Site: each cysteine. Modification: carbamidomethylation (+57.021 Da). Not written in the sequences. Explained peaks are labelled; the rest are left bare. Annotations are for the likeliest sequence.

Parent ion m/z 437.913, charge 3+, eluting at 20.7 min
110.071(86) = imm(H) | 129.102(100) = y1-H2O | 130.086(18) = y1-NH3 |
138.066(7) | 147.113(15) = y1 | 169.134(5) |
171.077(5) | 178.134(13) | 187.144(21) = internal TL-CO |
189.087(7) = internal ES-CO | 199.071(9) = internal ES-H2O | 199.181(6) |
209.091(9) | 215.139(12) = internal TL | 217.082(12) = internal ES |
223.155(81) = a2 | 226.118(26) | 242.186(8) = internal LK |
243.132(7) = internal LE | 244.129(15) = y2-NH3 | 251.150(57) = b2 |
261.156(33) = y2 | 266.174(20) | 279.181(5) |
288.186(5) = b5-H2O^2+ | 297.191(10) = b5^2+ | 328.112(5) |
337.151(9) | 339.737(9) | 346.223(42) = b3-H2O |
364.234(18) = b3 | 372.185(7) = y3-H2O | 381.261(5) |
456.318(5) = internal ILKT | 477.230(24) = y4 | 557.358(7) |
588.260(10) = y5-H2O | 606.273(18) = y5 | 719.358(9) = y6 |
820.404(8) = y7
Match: HILKTLESENK
ID confidence: 99%
Runners-up: none
Chemical formula: C57H98N16O19
Monoisotopic mass: 1310.7194 Da
Bonds covered: 8 of 10
Measured neutral mass: 1310.717 Da

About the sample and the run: The sample: run type: standard. Spectra were acquired by HCD fragmentation. Source: synthetic peptides.